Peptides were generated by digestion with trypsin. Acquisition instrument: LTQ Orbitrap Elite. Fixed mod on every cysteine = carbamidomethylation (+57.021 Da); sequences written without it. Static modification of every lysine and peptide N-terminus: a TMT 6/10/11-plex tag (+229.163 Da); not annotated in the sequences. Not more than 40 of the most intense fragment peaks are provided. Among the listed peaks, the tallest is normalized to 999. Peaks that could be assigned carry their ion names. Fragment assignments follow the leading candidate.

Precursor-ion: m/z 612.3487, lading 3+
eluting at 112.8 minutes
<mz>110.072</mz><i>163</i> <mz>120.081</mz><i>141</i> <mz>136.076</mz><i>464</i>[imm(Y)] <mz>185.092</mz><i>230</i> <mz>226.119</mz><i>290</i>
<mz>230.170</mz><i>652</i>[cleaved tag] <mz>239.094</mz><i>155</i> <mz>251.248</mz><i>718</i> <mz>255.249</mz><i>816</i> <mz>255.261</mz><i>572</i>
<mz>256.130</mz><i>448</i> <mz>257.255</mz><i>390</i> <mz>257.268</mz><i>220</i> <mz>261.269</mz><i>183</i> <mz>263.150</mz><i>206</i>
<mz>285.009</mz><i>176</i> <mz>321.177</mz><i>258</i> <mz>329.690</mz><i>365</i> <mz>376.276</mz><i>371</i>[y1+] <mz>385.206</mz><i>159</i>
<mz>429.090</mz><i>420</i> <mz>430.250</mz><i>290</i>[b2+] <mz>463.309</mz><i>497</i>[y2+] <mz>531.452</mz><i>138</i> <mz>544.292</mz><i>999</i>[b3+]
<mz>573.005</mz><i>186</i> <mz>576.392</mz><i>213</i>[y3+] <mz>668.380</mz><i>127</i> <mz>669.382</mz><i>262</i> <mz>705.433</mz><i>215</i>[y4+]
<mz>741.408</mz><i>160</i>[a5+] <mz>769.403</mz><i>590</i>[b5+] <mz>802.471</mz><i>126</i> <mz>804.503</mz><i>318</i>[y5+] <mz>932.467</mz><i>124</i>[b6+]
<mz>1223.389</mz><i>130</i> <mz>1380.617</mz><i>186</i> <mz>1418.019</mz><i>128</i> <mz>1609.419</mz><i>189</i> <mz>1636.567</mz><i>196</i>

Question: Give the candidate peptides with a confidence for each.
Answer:
* AENPQYVVELSK - 99%